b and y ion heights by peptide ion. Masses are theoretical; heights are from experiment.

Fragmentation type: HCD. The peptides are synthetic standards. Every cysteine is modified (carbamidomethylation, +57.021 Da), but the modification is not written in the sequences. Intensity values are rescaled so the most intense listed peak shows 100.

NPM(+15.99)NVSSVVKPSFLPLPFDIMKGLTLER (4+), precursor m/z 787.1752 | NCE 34
175.119 14 y1
212.103 10 b2
304.162 4 y2
359.138 15 b3
408.751 11 y7(2+)
417.246 20 y3
473.181 8 b4
473.927 2 y12(3+)
474.271 6 y8(2+)
518.293 8 y4
530.813 7 y9(2+)
543.973 1 y14(3+)
572.250 15 b5
581.667 1 y15(3+)
588.326 7 y10(2+)
631.377 6 y5
659.282 3 b6
661.860 4 y11(2+)
688.399 55 y6
692.052 9 y18(3+)
710.387 100 y12(2+)
734.750 9 y19(3+)
746.314 3 b7
766.929 8 y13(2+)
815.455 67 y14(2+)
829.806 3 y22(3+)
845.382 6 b8
858.817 8 y23(3+)
863.963 2 b16(2+)
871.997 11 y15(2+)
891.840 2 y24(3+)
929.854 4 y25(3+)
944.451 7 b9
945.531 10 y16(2+)
947.534 23 y8
989.048 6 y17(2+)
1037.574 38 y18(2+)
1060.618 8 y9
1101.621 5 y19(2+)
1151.156 1 y20(2+)
1175.645 8 y10
1322.714 5 y11
1419.766 29 y12
1421.766 8 b26(2+)
1532.850 2 y13
1629.903 15 y14

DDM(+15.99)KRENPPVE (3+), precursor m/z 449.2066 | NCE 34
148.060 100 y1
231.061 2 b2
247.129 3 y2
344.182 1 y3
378.097 2 b3
396.171 1 b6(2+)
441.234 1 y4
453.193 82 b7(2+)
484.762 1 y8(2+)
501.719 82 b8(2+)
550.245 34 b9(2+)
555.277 1 y5
599.780 17 b10(2+)
791.335 1 b6
905.378 5 b7
1002.431 2 b8

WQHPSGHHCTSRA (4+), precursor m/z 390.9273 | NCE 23
297.637 6 y5(2+)
333.188 6 y3
347.159 3 b6(2+)
366.166 57 y6(2+)
370.502 77 y10(3+)
416.188 13 y11(3+)
434.236 19 y4
434.696 10 y7(2+)
452.204 10 b3
458.874 11 y12(3+)
463.206 9 y8(2+)
506.723 31 y9(2+)
555.249 100 y10(2+)
594.266 29 y5
731.325 9 y6

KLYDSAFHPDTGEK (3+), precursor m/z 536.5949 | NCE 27
147.113 13 y1
242.186 8 b2
276.155 1 y2
323.656 17 y6(2+)
333.177 2 y3
392.185 14 y7(2+)
405.250 2 b3
434.225 24 y4
465.719 4 y8(2+)
481.740 31 b8(2+)
501.238 2 y9(2+)
520.277 9 b4
544.754 31 y10(2+)
549.251 4 y5
587.780 15 b10(2+)
602.267 18 y11(2+)
607.309 1 b5
638.304 1 b11(2+)
646.304 83 y6
666.815 4 b12(2+)
678.346 6 b6
683.799 100 y12(2+)
731.336 23 b13(2+)
740.341 75 y13(2+)
783.363 11 y7
825.414 23 b7
930.432 5 y8
962.473 7 b8
1001.469 2 y9
1088.501 2 y10
1203.528 3 y11

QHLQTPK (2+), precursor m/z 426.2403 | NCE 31
147.113 25 y1
244.166 100 y2
266.125 10 b2
345.213 40 y3
362.211 30 y6(2+)
379.209 12 b3
473.272 29 y4
586.356 77 y5
608.315 3 b5
705.368 3 b6
723.415 8 y6

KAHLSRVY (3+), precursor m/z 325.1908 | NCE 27
169.103 2 b3(2+)
182.081 22 y1
200.139 2 b2
281.150 2 y2
319.187 7 y5(2+)
337.198 9 b3
387.716 21 y6(2+)
423.235 32 y7(2+)
437.251 12 y3
524.283 100 y4
537.314 4 b5
637.367 51 y5

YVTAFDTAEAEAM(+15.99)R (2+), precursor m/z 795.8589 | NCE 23
175.119 8 y1
263.139 92 b2
322.154 9 y2
364.187 54 b3
393.191 29 y3
447.703 1 y8(2+)
522.234 28 y4
578.751 21 y10(2+)
582.292 27 b5
593.271 43 y5
614.269 5 y11(2+)
664.793 82 y12(2+)
697.319 19 b6
714.327 8 y13(2+)
722.314 54 y6
793.351 48 y7
798.367 12 b7
869.404 9 b8
894.399 49 y8
998.447 8 b9
1009.425 100 y9
1069.484 5 b10
1156.494 86 y10
1198.526 3 b11
1227.531 37 y11
1269.563 1 b12
1328.579 68 y12
1416.599 1 b13

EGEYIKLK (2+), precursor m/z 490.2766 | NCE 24
147.113 69 y1
187.071 15 b2
260.197 44 y2
316.114 25 b3
332.723 22 y5(2+)
388.292 100 y3
397.245 16 y6(2+)
425.755 52 y7(2+)
501.376 83 y4
592.261 6 b5
664.439 94 y5
793.482 31 y6
833.440 36 b7
850.503 25 y7

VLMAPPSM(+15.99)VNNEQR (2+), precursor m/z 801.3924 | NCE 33
175.119 3 y1
213.160 39 b2
303.178 8 y2
344.200 19 b3
415.237 5 b4
432.220 2 y3
453.709 1 y7(2+)
497.225 1 y8(2+)
512.290 1 b5
545.751 10 y9(2+)
546.263 5 y4
594.277 100 y10(2+)
629.796 3 y11(2+)
660.306 4 y5
751.858 1 y13(2+)
759.374 4 y6
843.410 1 b8
906.410 1 y7
993.442 3 y8
1090.495 12 y9
1187.547 32 y10
1258.584 4 y11
1389.625 2 y12

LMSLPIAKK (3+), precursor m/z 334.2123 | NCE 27
147.113 16 y1
173.626 1 y3(2+)
245.132 8 b2
275.208 11 y2
278.694 55 y5(2+)
332.164 8 b3
335.237 5 y6(2+)
346.245 30 y3
378.753 4 y7(2+)
444.273 8 y8(2+)
445.248 3 b4
459.329 14 y4
542.301 1 b5
556.382 100 y5
669.466 9 y6
756.498 17 y7

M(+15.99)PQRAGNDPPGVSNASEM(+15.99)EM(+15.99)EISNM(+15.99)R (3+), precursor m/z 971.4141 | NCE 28
175.119 8 y1
322.154 4 y2
436.197 10 y3
443.695 7 b8(2+)
492.222 11 b9(2+)
523.229 53 y4
529.255 5 b4
569.259 18 b11(2+)
594.738 7 y9(2+)
600.292 7 b5
618.793 14 b12(2+)
636.313 12 y5
659.260 3 y10(2+)
702.776 5 y11(2+)
754.849 20 b15(2+)
765.356 14 y6
771.357 8 b7
886.384 100 b8
912.391 10 y7
983.436 10 b9
1013.929 29 y18(2+)
1041.434 9 y8
1137.511 4 b11
1188.469 8 y9
1236.579 11 b12
1317.512 7 y10
1404.544 10 y11

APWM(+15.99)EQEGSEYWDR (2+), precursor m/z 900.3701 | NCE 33
169.097 63 b2
175.119 85 y1
290.146 27 y2
355.176 48 b3
476.225 34 y3
502.212 26 b4
631.254 14 b5
639.289 43 y4
723.286 2 y11(2+)
759.313 6 b6
768.331 18 y5
816.325 7 y12(2+)
855.363 18 y6
864.852 32 y13(2+)
888.356 5 b7
912.385 100 y7
945.377 2 b8
1041.427 65 y8
1161.452 3 b10
1169.486 52 y9
1298.528 75 y10
1324.515 3 b11
1445.564 28 y11
1625.621 1 b13
1631.643 14 y12